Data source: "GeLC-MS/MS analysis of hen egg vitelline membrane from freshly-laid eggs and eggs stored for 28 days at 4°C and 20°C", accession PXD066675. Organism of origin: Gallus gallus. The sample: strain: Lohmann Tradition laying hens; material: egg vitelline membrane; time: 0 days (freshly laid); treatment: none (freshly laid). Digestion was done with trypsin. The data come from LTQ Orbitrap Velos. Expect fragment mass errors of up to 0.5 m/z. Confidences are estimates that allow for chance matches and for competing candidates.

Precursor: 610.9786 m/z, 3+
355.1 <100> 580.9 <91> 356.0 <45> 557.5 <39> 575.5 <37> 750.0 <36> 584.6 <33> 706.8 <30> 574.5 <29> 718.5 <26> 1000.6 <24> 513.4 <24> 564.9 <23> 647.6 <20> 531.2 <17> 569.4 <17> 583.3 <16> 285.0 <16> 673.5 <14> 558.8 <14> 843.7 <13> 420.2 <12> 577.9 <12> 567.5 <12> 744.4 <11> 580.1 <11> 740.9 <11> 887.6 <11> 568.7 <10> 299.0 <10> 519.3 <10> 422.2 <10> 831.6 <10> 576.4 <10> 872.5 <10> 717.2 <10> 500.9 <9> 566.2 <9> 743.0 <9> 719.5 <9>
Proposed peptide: (-17.03)-QSTEHTGYLLAQVSSVK (almost certain, 99%)
PTMs: cyclisation to pyroglutamate on the N-terminus | Calculated mass: 1829.9159 Da | Precursor mass error: -1.1 ppm | Share of listed intensity explained: 30% | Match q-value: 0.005 | Stretches of unproven order: Q1-H5, G7-Y8, S15-K17
Fragment assignments: b10(2+) = 557.5, b14(2+) = 750.0, b13(2+) = 706.8, y7 = 718.5, b9 = 1000.6, y6 = 647.6, y11(2+) = 583.3, y4 = 420.2, b8 = 887.6, y5 = 519.3, y8 = 831.6, b9(2+) = 500.9, b5 = 566.2, y7 13C = 719.5